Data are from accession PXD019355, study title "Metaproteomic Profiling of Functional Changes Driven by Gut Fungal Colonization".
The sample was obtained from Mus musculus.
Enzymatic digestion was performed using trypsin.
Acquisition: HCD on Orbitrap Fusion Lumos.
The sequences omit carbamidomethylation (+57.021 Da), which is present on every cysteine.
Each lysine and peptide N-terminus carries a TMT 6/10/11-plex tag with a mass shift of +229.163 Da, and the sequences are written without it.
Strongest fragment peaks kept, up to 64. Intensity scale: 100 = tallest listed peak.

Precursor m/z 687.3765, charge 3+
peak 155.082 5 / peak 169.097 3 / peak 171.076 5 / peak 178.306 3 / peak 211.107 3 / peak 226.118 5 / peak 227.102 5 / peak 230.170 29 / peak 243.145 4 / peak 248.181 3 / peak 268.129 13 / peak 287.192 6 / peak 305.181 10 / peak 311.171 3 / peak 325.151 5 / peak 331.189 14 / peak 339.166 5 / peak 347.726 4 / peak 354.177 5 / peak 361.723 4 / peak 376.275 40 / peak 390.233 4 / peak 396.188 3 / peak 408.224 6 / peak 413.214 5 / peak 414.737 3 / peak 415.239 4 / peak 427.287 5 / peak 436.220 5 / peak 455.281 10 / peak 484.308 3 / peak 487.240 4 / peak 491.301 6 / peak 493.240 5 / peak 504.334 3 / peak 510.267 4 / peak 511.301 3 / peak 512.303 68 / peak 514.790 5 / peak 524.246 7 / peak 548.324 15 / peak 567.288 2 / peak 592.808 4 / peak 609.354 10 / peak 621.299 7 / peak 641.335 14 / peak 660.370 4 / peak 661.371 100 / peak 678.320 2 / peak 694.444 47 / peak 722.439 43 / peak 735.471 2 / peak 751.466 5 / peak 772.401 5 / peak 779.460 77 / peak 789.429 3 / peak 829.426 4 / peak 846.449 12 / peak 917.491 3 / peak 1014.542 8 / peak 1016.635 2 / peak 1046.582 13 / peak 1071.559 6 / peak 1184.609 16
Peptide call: GPAGPIGPP[Oxidation]GPAGQP[Oxidation]GDK (confidence 90%)
Modified residues: oxidation on P9 and oxidation on P15
Elemental formula: C85[13C]8H148N22[15N]2O28
Intensity explained: 87%
Protein: Collagen alpha-1(III) chain (Col3a1, P08121)
Taxon: Mus musculus
Ion assignments:
155.082 → int GP
169.097 → int PA
171.076 → int P[Oxidation]G
211.107 → int PP[Oxidation]
226.118 → int PAG
230.170 → tag ion
268.129 → int GPP[Oxidation]
287.192 → b1
325.151 → int GPP[Oxidation]G
331.189 → y4^2
339.166 → int P[Oxidation]GPA
354.177 → int PAGQ
376.275 → y1
396.188 → int P[Oxidation]GPAG
427.287 → a3
436.220 → int PP[Oxidation]GPA
455.281 → b3
484.308 → a4
491.301 → y2
493.240 → int PP[Oxidation]GPAG
512.303 → b4
524.246 → int P[Oxidation]GPAGQ
548.324 → y3
592.808 → y10^2
609.354 → b5
641.335 → y11^2
661.371 → y4
694.444 → a6
722.439 → b6
751.466 → a7
772.401 → y5-NH3
779.460 → b7
789.429 → y5
829.426 → y6-NH3
846.449 → y6
917.491 → y7
1014.542 → y8
1046.582 → b10
1071.559 → y9
1184.609 → y10